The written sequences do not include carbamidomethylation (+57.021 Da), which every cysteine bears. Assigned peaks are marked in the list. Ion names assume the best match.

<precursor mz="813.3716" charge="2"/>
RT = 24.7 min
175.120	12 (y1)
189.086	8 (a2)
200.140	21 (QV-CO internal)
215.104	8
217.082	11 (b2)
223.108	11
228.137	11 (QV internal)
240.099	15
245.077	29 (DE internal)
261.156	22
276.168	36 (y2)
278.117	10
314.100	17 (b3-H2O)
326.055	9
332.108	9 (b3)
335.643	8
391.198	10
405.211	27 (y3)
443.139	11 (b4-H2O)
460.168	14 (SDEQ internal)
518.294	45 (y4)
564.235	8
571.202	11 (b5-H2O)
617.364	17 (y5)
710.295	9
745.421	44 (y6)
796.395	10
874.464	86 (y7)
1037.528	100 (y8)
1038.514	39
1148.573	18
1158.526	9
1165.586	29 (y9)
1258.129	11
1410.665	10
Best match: ESDEQYEQVLETR
Confidence in the match: almost certain
Modifications: none
Elemental formula: C67H104N18O29
Calculated monoisotopic mass: 1624.7217 Da
Cleavages seen: 11 of 12
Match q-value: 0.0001
Observed mass: 1624.729 Da
Residues whose order the peaks leave open: E1-S2

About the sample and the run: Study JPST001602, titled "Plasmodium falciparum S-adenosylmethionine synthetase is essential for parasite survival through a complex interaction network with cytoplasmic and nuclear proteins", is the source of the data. The sample: organism: Plasmodium falciparum; strain: NF54; extract: streptavidin pull-down of biotinylated proteins; method: nanoLC-MS/MS Orbitrap Exploris 480 DDA positive mode. Enzyme used for proteolysis: trypsin. Ion dissociation was performed by HCD.